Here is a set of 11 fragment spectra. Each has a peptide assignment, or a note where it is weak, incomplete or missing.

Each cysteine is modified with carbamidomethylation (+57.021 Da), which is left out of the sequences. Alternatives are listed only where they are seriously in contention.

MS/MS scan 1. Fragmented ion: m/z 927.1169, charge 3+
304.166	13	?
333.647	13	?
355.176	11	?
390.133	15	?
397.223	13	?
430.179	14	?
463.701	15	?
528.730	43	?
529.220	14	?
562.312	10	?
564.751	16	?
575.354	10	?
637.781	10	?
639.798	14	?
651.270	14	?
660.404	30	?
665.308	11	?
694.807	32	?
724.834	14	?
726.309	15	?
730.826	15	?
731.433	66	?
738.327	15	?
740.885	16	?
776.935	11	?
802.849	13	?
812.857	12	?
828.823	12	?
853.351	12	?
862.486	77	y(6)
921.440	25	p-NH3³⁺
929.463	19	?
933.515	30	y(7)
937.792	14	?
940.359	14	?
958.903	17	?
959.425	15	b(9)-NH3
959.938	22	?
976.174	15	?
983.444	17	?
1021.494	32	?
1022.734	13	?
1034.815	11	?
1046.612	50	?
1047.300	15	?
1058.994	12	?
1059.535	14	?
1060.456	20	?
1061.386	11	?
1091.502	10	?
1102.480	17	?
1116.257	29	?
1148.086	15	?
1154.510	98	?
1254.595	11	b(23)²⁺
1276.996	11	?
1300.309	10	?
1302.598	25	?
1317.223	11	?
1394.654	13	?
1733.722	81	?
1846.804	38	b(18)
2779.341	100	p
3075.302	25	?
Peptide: DAAGQVWFTGLTNSEPGDAWYKLPR (prob. 60%)

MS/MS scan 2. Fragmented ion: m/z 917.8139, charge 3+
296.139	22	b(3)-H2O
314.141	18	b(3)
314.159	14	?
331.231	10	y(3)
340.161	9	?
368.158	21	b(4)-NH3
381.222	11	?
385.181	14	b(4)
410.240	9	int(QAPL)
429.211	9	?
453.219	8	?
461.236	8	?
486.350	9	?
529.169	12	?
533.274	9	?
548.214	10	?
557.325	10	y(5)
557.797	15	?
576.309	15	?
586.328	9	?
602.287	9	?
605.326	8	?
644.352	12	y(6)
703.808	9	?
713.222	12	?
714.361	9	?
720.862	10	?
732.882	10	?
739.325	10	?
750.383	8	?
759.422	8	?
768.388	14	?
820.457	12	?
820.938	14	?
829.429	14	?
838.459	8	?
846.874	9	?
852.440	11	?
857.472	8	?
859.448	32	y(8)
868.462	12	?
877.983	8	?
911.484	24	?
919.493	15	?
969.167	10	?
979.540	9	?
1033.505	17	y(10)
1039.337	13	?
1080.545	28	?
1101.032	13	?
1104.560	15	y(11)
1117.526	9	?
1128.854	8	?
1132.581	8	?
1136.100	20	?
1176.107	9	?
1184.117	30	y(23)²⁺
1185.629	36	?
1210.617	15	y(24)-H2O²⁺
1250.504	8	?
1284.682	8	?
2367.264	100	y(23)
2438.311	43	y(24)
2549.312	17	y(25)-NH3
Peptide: NAQAPLSLTESHLATLASSSQSPEAIK (prob. 90%)
Modifications: none
Chemical formula: C117H195N33O43
Monoisotopic mass: 2750.4087 Da
Mass error: +4.1 ppm
Protein: Dual E2 ubiquitin-conjugating enzyme/E3 ubiquitin-protein ligase BIRC6 (Birc6, O88738)

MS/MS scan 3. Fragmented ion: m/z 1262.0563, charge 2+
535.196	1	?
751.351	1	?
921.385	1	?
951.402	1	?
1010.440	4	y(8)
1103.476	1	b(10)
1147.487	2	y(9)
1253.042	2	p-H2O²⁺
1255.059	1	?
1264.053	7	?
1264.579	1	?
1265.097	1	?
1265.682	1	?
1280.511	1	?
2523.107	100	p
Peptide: ETESSLAQQESSVHPSEYTEER (prob. 60%)

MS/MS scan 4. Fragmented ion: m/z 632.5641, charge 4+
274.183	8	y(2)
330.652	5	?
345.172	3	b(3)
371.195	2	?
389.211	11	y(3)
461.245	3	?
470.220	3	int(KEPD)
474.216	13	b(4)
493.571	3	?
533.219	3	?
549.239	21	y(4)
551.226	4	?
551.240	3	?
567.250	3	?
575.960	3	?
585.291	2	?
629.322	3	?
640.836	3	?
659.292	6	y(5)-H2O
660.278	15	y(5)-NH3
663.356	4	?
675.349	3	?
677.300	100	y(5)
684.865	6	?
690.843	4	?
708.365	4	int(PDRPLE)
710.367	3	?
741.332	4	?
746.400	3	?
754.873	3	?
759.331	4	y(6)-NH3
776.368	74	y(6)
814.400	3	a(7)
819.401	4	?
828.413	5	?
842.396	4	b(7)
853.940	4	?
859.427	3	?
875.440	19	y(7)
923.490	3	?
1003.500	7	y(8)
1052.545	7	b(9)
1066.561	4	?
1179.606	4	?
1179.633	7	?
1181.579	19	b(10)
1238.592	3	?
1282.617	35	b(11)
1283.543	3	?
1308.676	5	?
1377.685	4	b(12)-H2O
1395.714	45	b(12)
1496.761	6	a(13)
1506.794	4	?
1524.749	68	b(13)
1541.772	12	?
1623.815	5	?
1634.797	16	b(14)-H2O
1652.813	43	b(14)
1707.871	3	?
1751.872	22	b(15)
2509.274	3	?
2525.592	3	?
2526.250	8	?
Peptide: SEKEPDRPLETLEQVVQCDVR (prob. 99%)
Modifications: only the fixed ones
Chemical formula: C105H175N31O39S
Monoisotopic mass: 2526.2384 Da
Mass error: -4.4 ppm
Protein: Mucin-2 (Muc5b, E9Q5I3)

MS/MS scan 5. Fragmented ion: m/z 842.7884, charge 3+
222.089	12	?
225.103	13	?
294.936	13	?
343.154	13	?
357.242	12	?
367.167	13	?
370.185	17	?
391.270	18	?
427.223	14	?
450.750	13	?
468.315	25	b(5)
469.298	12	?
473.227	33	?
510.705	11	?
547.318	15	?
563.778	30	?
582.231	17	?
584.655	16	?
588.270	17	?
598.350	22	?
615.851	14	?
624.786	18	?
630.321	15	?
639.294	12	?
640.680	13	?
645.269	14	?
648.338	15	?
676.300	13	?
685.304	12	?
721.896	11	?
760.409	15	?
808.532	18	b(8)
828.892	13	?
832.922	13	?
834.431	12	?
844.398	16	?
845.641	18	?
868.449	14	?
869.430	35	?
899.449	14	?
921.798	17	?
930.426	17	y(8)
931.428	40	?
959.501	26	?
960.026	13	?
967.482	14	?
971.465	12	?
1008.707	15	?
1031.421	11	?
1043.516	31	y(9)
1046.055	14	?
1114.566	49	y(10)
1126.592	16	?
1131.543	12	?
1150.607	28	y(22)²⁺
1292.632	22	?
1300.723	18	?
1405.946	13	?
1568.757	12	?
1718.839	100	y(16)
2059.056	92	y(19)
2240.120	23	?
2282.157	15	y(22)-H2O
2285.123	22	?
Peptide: ILAGILNIGSIEFAAISSQHQTDK (prob. 90%)
Modifications: none
Chemical formula: C112H184N30O36
Monoisotopic mass: 2525.3490 Da
Mass error: -2.2 ppm
Protein: Myosin-IIIb (Myo3b, Q1EG27)

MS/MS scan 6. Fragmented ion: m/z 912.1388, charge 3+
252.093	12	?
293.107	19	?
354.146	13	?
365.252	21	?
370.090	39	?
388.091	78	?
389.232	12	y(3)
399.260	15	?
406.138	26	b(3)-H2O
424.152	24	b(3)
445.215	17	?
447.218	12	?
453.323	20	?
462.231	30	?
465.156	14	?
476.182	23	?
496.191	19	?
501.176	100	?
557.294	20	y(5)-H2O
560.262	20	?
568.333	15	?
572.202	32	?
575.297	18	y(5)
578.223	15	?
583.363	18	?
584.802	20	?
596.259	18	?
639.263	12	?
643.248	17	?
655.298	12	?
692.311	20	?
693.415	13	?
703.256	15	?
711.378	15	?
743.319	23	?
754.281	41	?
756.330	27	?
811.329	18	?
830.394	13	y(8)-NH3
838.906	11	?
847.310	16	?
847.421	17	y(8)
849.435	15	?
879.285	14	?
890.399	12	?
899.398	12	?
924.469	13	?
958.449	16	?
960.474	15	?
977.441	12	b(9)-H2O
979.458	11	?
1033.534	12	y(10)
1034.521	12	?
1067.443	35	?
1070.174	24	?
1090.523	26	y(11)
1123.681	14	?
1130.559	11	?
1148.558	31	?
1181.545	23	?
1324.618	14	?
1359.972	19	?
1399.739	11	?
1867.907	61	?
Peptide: EMYALTQGTIPIIGVGGVSSGQDALEK (prob. 60%)

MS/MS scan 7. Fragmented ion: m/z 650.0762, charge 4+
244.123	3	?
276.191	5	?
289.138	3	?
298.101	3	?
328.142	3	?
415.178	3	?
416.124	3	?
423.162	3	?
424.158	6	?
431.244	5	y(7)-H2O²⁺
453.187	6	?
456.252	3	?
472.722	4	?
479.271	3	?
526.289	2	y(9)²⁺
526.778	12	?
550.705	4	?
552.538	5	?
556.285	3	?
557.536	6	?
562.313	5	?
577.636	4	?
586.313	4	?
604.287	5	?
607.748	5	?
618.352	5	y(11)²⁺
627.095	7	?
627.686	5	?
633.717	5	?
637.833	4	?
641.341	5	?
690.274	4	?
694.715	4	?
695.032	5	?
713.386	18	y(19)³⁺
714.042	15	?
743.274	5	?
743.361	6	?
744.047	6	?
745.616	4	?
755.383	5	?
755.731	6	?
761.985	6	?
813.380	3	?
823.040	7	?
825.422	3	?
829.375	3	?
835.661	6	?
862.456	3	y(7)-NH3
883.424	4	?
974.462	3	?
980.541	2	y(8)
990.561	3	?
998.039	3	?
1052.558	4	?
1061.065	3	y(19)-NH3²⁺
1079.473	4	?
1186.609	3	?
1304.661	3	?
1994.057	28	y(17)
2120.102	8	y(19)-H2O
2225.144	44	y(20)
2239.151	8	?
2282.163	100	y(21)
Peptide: EWGSGSDTLRCLALATHDNPLKR (prob. 90%)
Modifications: only the fixed ones
Chemical formula: C110H177N35O36S
Monoisotopic mass: 2596.2816 Da
Mass error: -2.3 ppm
Protein: Sarcoplasmic/endoplasmic reticulum calcium ATPase 2 (Atp2a2, O55143)

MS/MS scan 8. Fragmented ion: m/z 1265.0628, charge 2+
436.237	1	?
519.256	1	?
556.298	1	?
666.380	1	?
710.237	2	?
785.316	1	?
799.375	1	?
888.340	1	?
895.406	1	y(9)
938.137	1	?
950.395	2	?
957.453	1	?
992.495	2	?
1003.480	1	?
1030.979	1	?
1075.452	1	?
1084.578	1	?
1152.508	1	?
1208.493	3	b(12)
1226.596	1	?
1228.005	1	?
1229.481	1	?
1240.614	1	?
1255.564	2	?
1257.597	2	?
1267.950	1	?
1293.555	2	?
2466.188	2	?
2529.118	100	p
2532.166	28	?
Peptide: MEGGSTEIGAQM[+15.9949]PSLEGGLSTSDMK (prob. 30%) or M[+15.9949]EGGSTEIGAQMPSLEGGLSTSDMK (prob. 30%)
The peaks do not settle the modification site.

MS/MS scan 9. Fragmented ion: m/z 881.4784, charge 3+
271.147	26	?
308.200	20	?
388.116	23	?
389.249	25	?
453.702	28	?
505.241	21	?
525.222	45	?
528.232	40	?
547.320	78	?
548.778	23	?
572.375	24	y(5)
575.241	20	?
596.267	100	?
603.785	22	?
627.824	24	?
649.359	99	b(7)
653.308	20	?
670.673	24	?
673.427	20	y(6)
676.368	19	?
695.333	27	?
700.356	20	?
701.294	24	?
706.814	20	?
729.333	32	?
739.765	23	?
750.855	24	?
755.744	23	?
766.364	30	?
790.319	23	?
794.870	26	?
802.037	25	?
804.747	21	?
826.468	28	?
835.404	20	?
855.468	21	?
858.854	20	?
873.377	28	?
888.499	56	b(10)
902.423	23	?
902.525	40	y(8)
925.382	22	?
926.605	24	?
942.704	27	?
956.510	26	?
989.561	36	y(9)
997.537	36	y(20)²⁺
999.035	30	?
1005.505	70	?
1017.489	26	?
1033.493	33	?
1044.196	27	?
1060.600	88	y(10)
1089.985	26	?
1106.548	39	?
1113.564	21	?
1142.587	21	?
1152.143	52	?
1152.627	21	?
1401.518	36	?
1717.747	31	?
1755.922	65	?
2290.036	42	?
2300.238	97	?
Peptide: AAQAPPLPAAPPNTDAVASTQTALLQK (prob. 90%)
Modifications: none
Chemical formula: C116H192N32O38
Monoisotopic mass: 2641.4075 Da
Mass error: +2.2 ppm

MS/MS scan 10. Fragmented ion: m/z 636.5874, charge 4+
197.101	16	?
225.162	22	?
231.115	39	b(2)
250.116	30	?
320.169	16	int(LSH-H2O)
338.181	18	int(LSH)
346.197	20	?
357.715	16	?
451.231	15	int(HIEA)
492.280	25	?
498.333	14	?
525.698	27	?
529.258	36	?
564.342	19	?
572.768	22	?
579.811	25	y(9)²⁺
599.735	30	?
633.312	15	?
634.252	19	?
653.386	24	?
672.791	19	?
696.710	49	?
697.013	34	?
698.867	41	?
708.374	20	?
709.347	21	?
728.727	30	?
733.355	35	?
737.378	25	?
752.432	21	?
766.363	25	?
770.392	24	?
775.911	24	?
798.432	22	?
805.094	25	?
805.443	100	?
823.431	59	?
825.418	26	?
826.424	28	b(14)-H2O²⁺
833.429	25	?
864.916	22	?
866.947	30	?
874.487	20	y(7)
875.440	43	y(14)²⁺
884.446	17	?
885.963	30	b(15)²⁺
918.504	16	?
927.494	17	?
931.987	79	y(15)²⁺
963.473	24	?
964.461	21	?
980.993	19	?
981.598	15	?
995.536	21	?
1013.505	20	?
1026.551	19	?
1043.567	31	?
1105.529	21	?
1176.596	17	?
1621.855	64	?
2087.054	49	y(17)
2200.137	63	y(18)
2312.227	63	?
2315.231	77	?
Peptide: MVLLSHIEAYVEHFTQEQLKK (prob. 90%)
Modifications: none
Chemical formula: C116H183N29O33S
Monoisotopic mass: 2542.3254 Da
Mass error: -1.9 ppm
Protein: Protein-associating with the carboxyl-terminal domain of ezrin (Scyl3, Q9DBQ7)

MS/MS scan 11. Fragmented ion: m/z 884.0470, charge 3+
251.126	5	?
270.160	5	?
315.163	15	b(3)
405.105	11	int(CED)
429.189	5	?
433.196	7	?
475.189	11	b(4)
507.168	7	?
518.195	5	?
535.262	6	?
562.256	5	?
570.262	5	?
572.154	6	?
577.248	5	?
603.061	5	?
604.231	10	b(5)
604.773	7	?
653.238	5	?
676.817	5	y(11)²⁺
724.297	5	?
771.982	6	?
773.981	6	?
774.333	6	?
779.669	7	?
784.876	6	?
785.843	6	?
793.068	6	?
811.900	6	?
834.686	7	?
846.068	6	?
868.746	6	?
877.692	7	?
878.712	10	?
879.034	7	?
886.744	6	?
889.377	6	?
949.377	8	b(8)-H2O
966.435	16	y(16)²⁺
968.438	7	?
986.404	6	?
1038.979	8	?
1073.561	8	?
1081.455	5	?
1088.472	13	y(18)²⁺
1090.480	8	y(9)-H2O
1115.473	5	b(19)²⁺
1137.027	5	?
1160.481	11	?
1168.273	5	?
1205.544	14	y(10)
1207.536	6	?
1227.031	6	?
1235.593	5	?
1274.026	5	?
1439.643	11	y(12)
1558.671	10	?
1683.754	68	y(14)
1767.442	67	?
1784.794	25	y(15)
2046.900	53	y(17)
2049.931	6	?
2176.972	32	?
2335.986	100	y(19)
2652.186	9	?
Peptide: NSICEDFTPFSFPCSPSKQCNK (prob. 90%)
Modifications: only the fixed ones
Chemical formula: C113H168N30O38S3
Monoisotopic mass: 2649.1298 Da
Mass error: -4.0 ppm
Protein: Disintegrin and metalloproteinase domain-containing protein 1b (Adam1b, Q8R534)

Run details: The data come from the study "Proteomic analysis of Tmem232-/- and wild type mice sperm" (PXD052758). The origin of the sample is Mus musculus. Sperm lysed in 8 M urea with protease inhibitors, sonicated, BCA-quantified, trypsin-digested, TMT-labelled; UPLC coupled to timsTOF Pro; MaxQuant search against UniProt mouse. Proteins were cut into peptides with trypsin. Instrument | timsTOF Pro. Fragments with a clear isotope pattern were recalculated as singly charged ions.